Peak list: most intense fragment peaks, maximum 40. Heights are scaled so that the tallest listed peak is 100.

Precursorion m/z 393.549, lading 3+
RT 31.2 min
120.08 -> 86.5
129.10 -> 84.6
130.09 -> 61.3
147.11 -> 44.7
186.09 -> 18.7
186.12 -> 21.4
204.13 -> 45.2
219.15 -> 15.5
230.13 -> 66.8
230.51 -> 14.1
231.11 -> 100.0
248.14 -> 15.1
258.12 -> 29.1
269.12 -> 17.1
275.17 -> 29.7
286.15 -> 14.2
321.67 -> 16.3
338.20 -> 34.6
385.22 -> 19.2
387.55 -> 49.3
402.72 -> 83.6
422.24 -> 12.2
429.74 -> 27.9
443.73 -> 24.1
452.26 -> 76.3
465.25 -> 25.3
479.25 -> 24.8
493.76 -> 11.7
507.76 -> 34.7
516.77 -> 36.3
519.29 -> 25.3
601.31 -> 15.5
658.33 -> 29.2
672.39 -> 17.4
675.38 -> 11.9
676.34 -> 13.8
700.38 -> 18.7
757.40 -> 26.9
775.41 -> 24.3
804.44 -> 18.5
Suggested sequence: QFVERPFAGK
Est. probability: 99%
Also possible: none close
Elemental formula: C55H83N15O14 | Theoretical neutral mass: 1177.6244 Da | Bond coverage: 8 of 9 | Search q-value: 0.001 | Measured neutral mass: 1177.625 Da
Annotated peaks:
120.08 -> 86.5 = Imm-F
129.10 -> 84.6 = y1-H2O
130.09 -> 61.3 = y1-NH3
147.11 -> 44.7 = y1
186.09 -> 18.7 = unknown
186.12 -> 21.4 = y2-H2O
204.13 -> 45.2 = y2
219.15 -> 15.5 = unknown
230.13 -> 66.8 = unknown
230.51 -> 14.1 = unknown
231.11 -> 100.0 = unknown
248.14 -> 15.1 = a2
258.12 -> 29.1 = b2-H2O
269.12 -> 17.1 = unknown
275.17 -> 29.7 = y3
286.15 -> 14.2 = int. ER
321.67 -> 16.3 = b5-H2O 2+
338.20 -> 34.6 = y6 2+
385.22 -> 19.2 = int. VER
387.55 -> 49.3 = precursor-H2O 3+
402.72 -> 83.6 = y7 2+
422.24 -> 12.2 = y4
429.74 -> 27.9 = unknown
443.73 -> 24.1 = b7-H2O 2+
452.26 -> 76.3 = y8 2+
465.25 -> 25.3 = unknown
479.25 -> 24.8 = b8-H2O 2+
493.76 -> 11.7 = unknown
507.76 -> 34.7 = b9-H2O 2+
516.77 -> 36.3 = b9 2+
519.29 -> 25.3 = y5
601.31 -> 15.5 = unknown
658.33 -> 29.2 = unknown
672.39 -> 17.4 = unknown
675.38 -> 11.9 = unknown
676.34 -> 13.8 = unknown
700.38 -> 18.7 = unknown
757.40 -> 26.9 = b6
775.41 -> 24.3 = unknown
804.44 -> 18.5 = y7

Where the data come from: Sample origin: Ixodes ricinus. Sample conditions: material: whole tick protein extract (pooled ticks). The proteins were cleaved with trypsin. Fragmentation was carried out by HCD, with Q Exactive HF as the instrument.